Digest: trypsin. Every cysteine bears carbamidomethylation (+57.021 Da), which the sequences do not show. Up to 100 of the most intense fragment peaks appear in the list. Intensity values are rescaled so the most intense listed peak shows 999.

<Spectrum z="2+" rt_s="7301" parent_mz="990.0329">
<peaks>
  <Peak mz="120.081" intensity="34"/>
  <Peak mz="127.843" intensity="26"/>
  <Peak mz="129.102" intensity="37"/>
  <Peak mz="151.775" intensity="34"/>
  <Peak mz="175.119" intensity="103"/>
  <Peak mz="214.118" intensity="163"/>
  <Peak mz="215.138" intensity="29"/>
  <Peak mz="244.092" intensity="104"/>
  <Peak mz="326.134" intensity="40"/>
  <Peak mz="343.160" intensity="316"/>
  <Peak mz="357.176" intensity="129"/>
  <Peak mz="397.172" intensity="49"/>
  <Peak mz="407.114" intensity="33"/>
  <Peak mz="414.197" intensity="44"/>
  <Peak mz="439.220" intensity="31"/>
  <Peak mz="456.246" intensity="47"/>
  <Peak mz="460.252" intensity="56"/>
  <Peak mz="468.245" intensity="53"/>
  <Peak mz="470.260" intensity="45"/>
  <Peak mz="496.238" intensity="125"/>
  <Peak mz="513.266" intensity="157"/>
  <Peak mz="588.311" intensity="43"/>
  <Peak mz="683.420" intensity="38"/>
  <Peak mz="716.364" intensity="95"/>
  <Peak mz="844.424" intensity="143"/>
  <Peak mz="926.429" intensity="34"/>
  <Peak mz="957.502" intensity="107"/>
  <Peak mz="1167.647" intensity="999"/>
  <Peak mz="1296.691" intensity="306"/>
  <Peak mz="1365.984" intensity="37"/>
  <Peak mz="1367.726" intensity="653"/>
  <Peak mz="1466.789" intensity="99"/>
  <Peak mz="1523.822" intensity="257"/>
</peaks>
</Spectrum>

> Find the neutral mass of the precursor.
Neutral mass: 1978.051 Da; formula: (m/z − 1.00728) × 2.

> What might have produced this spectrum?
VNELGVAEPIIQQQGLDR
Match confidence: 99%
Other possibilities: n/a

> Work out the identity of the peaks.
175.12 y1 | 460.25 y4 | 588.31 y5 | 716.36 y6 | 844.42 y7 | 957.50 y8 | 1167.65 y10 | 1296.69 y11 | 1367.73 y12 | 1466.79 y13 | 1523.82 y14 | 214.12 b2 | 343.16 b3 | 456.25 b4 | 513.27 b5 | 326.13 b3-NH3 | 439.22 b4-NH3 | 496.24 b5-NH3 | 244.09 int. NE | 357.18 int. NEL | 414.20 int. NELG

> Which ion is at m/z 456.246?
You are looking at b4 at m/z 456.246, which corresponds to the first 4 residues (VNEL), charge 1+.